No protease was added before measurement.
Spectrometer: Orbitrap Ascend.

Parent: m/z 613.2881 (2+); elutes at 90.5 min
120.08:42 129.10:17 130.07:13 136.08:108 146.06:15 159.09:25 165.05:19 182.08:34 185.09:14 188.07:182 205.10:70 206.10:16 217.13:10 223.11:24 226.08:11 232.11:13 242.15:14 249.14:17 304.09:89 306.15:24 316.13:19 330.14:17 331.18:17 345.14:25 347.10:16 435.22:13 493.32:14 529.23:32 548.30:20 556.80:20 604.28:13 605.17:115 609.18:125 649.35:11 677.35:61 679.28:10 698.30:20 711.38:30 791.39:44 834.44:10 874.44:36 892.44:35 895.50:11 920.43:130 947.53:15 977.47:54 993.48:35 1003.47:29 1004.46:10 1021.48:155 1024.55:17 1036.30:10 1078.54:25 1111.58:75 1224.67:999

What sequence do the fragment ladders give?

Neutral mass 1224.562 Da (precursor m/z 613.2881, 2+).

b ions in order from the N-terminus, measured from a proton (1.007):
b ion 435.22: +434.21 = residues not identified by this step
b ion 548.30: +113.08 = L/I
b ion 677.35: +129.05 = E
b ion 791.39: +114.04 = N
b ion 920.43: +129.04 = E
b ion 1021.48: +101.05 = T
(MH+ - H2O) less the final b ion: 186.08 = W

Sequence with mass gaps: (434.21 Da)LENETW. Leu and Ile weigh the same, so both are written L.

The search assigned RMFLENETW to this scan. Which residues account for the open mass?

434.21: RMF, 434.210 by calculation
The whole peptide comes to 1224.560 Da, against 1224.562 measured.

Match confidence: 0.99
Explained peaks:
y1+	205.10
y2+	306.15
b3+	435.22
b4+	548.30
b5+	677.35
b6+	791.39
b7+	920.43
b8+	1021.48
b8-H2O+	1003.47
b8-NH3+	1004.46
a5+	649.35
a7+	892.44
a8+	993.48
p-H2O++	604.28
int NET	345.14
F immonium	120.08
W immonium	159.09